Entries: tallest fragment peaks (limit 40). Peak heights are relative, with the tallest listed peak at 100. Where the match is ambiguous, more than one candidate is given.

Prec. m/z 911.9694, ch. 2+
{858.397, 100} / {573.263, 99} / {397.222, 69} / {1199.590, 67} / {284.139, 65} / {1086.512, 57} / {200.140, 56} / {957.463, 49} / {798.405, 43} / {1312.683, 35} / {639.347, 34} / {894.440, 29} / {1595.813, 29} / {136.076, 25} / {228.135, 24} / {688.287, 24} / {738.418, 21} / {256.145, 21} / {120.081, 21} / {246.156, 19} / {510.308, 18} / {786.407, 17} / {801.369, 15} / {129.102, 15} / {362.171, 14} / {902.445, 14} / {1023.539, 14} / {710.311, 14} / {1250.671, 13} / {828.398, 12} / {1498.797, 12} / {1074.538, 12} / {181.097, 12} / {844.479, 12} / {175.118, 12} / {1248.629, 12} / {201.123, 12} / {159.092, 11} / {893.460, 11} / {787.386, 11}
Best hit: NIPWLIEVGIDPDDAR
Conf.: 0.99
Modified residues: none; Molecular formula: C82H127N21O26; Calculated monoisotopic mass: 1821.9261 Da; Cleavages seen: 11 of 15; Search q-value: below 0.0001; Precursor neutral mass: 1821.924 Da; Residues the ladder does not order: N1-I2, P3-W4, P12-D14
Assignments:
858.40  y8
573.26  y5
397.22  int. IPW
1199.59  y11
284.14  int. PW
1086.51  y10
200.14  a2
957.46  y9
798.41  y14++
1312.68  y12
639.35  int. PWLIE
1595.81  y14
228.14  b2
688.29  y6
738.42  int. PWLIEV
256.15  int. PW-CO
246.16  y2
510.31  int. IPWL
801.37  y7
1250.67  b11
175.12  y1
159.09  imm W

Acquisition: Enzyme used for proteolysis: trypsin. MS2 spectra: HCD, acquired on Orbitrap Exploris 480.